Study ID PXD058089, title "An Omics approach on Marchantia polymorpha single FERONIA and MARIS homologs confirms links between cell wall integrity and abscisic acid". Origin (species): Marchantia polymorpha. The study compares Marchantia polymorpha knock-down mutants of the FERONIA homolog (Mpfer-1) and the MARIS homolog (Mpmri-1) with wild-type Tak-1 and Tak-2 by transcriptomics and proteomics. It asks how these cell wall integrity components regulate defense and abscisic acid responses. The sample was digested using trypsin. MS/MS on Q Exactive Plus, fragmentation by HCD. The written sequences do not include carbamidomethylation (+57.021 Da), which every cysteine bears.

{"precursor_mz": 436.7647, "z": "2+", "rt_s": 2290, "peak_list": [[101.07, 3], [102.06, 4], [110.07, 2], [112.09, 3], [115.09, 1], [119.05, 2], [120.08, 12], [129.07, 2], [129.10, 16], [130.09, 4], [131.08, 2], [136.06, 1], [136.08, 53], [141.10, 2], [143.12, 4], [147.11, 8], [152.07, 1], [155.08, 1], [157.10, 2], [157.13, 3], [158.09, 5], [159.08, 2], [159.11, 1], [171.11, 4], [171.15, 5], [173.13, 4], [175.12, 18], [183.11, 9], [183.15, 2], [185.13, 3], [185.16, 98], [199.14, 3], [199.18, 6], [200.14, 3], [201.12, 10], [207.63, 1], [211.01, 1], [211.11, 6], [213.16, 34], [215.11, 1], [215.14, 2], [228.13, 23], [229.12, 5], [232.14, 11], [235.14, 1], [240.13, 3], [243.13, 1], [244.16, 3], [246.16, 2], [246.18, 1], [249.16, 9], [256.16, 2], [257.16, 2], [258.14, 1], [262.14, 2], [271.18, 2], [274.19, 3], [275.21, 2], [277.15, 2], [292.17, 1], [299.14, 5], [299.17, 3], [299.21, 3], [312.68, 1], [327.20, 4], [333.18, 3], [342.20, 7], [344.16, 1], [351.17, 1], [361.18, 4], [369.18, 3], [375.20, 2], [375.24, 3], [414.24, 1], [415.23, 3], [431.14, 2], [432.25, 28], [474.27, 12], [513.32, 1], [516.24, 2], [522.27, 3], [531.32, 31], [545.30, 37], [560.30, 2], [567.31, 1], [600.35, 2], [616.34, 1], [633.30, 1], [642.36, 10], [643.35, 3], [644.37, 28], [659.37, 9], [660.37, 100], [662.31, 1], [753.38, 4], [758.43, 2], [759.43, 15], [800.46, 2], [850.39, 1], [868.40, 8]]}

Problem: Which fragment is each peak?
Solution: {"102.06": "Imm-E", "112.09": "Imm-R-17", "129.10": "VG-28 internal", "131.08": "GT-28 internal", "157.10": "VG internal", "158.09": "y1-17", "159.08": "GT internal", "173.13": "TV-28 internal", "175.12": "y1", "183.11": "TV-18 internal", "185.16": "a2", "201.12": "TV internal", "207.63": "y4-18^2", "211.11": "VE-18 internal", "213.16": "b2", "229.12": "VE internal", "240.13": "VGT-18 internal", "257.16": "y2-17", "258.14": "VGT internal", "274.19": "y2", "342.20": "b3", "375.24": "y3", "414.24": "y4-18", "415.23": "y4-17", "432.25": "y4", "513.32": "y5-18", "531.32": "y5", "642.36": "y6-18", "660.37": "y6", "759.43": "y7"}

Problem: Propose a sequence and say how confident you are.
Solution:
- LVEVGTVR, probability 99%

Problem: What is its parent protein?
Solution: NADP-dependent oxidoreductase domain-containing protein (Mp_1g02640, A0AAF6AKS8), residues 147 to 154 (other genes whose proteins hold it: 1).